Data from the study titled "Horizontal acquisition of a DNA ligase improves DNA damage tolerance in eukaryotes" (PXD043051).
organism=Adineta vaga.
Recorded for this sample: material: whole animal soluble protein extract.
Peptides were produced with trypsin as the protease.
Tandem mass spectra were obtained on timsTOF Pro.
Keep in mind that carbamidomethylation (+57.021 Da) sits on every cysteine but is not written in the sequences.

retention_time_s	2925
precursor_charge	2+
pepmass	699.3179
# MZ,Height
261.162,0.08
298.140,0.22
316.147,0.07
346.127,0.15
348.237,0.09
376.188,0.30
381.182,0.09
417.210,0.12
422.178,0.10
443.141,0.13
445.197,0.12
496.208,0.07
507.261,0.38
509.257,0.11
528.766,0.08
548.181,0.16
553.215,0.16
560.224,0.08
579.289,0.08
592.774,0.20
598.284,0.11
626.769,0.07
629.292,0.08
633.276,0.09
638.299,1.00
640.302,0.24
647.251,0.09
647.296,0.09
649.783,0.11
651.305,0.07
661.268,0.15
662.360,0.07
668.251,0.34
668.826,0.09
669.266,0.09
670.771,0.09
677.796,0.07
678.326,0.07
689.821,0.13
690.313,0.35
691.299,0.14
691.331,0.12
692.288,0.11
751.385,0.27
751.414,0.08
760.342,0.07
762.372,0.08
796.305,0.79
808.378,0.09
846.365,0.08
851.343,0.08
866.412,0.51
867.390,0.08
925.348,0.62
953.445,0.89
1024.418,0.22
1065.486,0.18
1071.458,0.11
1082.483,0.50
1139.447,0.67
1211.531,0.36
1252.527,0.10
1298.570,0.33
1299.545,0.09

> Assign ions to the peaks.
- b3-18, 298.140
- b3, 316.147
- internal-SEE, 346.127
- y6^2, 376.188
- b4, 445.197
- y4, 507.261
- y5, 638.299
- b6, 647.251
- y11^2, 649.783
- precursor-18^2, 690.313
- y6, 751.385
- b7, 760.342
- y7, 866.412
- y8, 953.445
- y9, 1082.483
- y10, 1211.531
- y11, 1298.570

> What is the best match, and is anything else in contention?
VSEESDIMCLSK
Match probability: 0.99

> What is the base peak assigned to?
The identity of the m/z 638.299 peak is y5: the last 5 residues (MCLSK), charge 1+.

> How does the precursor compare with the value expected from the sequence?
We calculate m/z 699.3180, so the error is -0.1 ppm.

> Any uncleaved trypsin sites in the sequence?
Zero missed sites.

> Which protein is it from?
Elongation factor 2 (XAT740_LOCUS59250, A0A816GID8, Adineta ricciae), residues 154 to 165 (not unique: other genes encoding it, 19).